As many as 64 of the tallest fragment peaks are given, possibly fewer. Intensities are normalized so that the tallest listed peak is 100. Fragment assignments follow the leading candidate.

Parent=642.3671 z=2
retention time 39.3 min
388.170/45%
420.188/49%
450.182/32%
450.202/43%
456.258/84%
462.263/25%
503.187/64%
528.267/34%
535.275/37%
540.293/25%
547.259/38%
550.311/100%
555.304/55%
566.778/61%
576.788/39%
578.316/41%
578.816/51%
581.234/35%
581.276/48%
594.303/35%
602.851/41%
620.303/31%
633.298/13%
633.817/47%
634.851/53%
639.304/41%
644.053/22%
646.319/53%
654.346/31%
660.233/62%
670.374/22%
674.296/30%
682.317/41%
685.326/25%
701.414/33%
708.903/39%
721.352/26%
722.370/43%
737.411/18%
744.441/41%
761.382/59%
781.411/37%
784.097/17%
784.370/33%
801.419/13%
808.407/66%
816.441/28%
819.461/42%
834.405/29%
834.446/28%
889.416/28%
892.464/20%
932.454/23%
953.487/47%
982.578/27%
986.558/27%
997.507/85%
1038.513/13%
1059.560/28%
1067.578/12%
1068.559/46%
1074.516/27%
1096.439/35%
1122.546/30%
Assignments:
- 578.316: y11++
- 578.816: y11++ isotope
- 654.346: b6+
- 701.414: y7+
- 816.441: y8+
- 953.487: b9+
Plausible peptides:
1. KPLEDAVAELAK	high
Chemical formula: C57H98N14O19
Theoretical neutral mass: 1282.7133 Da
Mass error: +5.0 ppm
Intensity explained: 9%
Bond coverage: 5 of 11
From protein: thioredoxin-dependent peroxiredoxin (CHLRE_17g743897v5, A0A2K3CRX7)
Protein positions: 376-387
Precursor neutral mass: 1282.720 Da

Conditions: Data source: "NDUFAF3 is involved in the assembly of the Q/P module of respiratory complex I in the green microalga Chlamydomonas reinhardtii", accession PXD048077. Material from Chlamydomonas reinhardtii was analysed. Sample details: material: purified mitochondria; extract: immunoprecipitation eluate. The protein sample was treated with trypsin for digestion. Instrument used: Q Exactive.